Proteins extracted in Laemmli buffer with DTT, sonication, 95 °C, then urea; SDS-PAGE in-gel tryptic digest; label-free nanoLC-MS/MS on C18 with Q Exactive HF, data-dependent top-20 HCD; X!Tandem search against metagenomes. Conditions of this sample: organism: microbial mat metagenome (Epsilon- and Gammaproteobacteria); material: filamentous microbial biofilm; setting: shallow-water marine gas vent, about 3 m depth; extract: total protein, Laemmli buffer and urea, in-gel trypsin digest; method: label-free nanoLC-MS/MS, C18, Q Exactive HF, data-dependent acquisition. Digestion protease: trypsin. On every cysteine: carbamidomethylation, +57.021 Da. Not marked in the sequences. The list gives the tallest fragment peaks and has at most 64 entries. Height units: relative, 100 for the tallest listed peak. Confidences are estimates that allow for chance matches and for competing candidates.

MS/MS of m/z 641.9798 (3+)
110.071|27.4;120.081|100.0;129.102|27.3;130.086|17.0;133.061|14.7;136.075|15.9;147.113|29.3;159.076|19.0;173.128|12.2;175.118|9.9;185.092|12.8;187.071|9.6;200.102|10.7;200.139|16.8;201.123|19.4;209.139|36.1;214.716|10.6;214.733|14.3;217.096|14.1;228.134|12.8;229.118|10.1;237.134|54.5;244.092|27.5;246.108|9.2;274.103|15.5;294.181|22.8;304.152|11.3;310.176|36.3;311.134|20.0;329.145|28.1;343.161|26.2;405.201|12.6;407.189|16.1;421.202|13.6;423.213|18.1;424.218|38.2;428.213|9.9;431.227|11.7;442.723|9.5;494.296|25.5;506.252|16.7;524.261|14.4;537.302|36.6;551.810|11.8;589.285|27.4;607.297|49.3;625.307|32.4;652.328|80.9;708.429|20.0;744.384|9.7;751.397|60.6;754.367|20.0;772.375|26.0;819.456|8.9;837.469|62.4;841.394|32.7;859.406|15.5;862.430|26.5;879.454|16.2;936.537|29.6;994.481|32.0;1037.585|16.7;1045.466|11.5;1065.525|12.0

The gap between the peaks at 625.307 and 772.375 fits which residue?
The gap amounts to 147.068; the matching residue is phenylalanine (F) at residue mass 147.068.

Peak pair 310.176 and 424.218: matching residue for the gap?
The distance between the peaks is 114.042, which fits the residue mass of asparagine (N), 114.043.

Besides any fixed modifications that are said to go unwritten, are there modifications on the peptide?
Negative.

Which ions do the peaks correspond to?
- y1 +K, 147.113
- y2 +Y, 310.176
- y3 +N, 424.218
- y4 +L, 537.302
- y5 +D, 652.328
- y6 +V, 751.397
- y7 +Q, 879.454
- y8 +D, 994.481
- y9 +A, 1065.525
- b2 +HV, 237.134
- b3 +W, 423.213
- b4 +T, 524.261
- b5 +T, 625.307
- b6 +F, 772.375
- b7 +S, 859.406
- b9 +AD, 1045.466
- y1-18, 129.102
- y1-17, 130.086
- y3-17, 407.189
- y7-17, 862.430
- y7-18^2, 431.227
- b3-18, 405.201
- b4-18, 506.252
- b5-18, 607.297
- b5-18^2, 304.152
- b6-18, 754.367
- b7-18, 841.394
- b7-18^2, 421.202
- a2, 209.139
- a6, 744.384
- SA internal, 159.076
- AD internal, 187.071
- QV-28 internal, 200.139
- DL-28 internal, 201.123
- QV internal, 228.134
- DL internal, 229.118
- DQ internal, 244.092
- SAD internal, 274.103
- DQV internal, 343.161
- Imm-H, 110.071
- Imm-F, 120.081
- Imm-Y, 136.075

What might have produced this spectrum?
1) HVWTTFSADQVDLNYK	secure, 99%

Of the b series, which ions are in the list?
b2, b3, b4, b5, b6, b7 and b9.

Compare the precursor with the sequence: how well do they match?
Error in ppm: +0.7 (calculated m/z 641.9794).

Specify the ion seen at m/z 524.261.
The annotation at m/z 524.261 is b4, which stands for the first 4 residues (HVWT), charge 1+.